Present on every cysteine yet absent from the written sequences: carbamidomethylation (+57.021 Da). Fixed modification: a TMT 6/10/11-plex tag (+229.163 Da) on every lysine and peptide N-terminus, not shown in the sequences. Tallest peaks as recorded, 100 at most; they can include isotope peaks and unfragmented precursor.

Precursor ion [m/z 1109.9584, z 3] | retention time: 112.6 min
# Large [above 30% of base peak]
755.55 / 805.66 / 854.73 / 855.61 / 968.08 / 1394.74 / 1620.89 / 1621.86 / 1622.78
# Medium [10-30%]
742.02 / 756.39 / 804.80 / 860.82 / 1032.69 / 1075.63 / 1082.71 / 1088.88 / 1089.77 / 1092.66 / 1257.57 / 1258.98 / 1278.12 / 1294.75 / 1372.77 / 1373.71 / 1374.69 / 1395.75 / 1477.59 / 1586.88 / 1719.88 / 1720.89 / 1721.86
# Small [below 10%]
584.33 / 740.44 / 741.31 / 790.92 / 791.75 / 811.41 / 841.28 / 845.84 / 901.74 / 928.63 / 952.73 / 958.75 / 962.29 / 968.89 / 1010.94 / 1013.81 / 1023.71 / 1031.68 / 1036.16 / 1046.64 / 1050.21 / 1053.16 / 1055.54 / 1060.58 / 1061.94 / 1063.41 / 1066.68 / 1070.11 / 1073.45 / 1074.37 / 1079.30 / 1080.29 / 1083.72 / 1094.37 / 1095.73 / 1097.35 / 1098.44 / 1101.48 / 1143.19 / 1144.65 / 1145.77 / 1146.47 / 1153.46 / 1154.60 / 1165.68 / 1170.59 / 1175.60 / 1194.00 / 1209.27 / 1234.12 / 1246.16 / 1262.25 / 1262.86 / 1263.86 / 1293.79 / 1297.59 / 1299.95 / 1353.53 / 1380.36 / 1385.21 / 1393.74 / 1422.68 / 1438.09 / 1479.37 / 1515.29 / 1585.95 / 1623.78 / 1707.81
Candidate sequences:
#1 AALVGGTTMIIDHVVPEPGSSLLTSFEK	99%
Elemental formula: C144[13C]8H249N33[15N]2O45S
Calculated monoisotopic mass: 3326.8202 Da
Precursor error: +10.0 ppm
Source protein: Dihydropyrimidinase-related protein 1 (CRMP1, Q14194)
Position in protein: 95-122
Matched peaks: 584.33: b4; 755.55: b13^2; 854.73: b15^2; 860.82: y14^2; 1031.68: b9; 1066.68: y7; 1092.66: y18^2; 1144.65: b10; 1257.57: b11; 1297.59: y10; 1372.77: b12; 1394.74: y11; 1395.75: y11 M+1; 1422.68: y25^2; 1620.89: y13; 1621.86: y13 M+1; 1719.88: y14

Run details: In terms of species, the sample is from Homo sapiens. Sample conditions: material: formalin-fixed paraffin-embedded tumour tissue; clinical group: soft tissue sarcoma; mixed: 10 sarcoma patient samples plus pooled reference; fraction: high-pH fraction 04. Cleavage enzyme: trypsin. The instrument in this experiment was Orbitrap Fusion Lumos; ions were fragmented by CID. Low-resolution MS/MS; allow 0.5 m/z on fragment masses.